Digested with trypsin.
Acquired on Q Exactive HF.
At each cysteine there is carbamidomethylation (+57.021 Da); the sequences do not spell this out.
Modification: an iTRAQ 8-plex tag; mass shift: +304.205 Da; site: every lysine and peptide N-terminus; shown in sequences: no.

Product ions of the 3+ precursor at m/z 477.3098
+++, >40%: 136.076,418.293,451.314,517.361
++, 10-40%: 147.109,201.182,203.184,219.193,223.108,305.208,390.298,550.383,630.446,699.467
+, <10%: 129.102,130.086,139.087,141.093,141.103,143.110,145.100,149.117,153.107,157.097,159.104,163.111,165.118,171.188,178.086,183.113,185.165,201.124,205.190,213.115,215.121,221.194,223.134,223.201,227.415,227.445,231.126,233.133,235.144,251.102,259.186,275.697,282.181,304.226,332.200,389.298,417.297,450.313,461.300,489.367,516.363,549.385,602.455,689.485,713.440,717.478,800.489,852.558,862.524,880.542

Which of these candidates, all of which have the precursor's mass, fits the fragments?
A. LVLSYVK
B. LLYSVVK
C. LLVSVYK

The answer is A. b and y ions matched in the spectrum: 10 for A, 5 for B and 6 for C.

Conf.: 99%
Matched peaks:
- imm. Y, 136.076
- internal LS-H2O, 183.113
- internal LS, 201.124
- internal SY-CO, 223.108
- internal SY, 251.102
- y2++, 275.697
- tag ion, 305.208
- a1, 390.298
- b1, 418.293
- y1, 451.314
- a2, 489.367
- b2, 517.361
- y2, 550.383
- a3, 602.455
- b3, 630.446
- a4, 689.485
- b4-H2O, 699.467
- y3, 713.440
- b4, 717.478
- y4, 800.489
- b5-H2O, 862.524
- b5, 880.542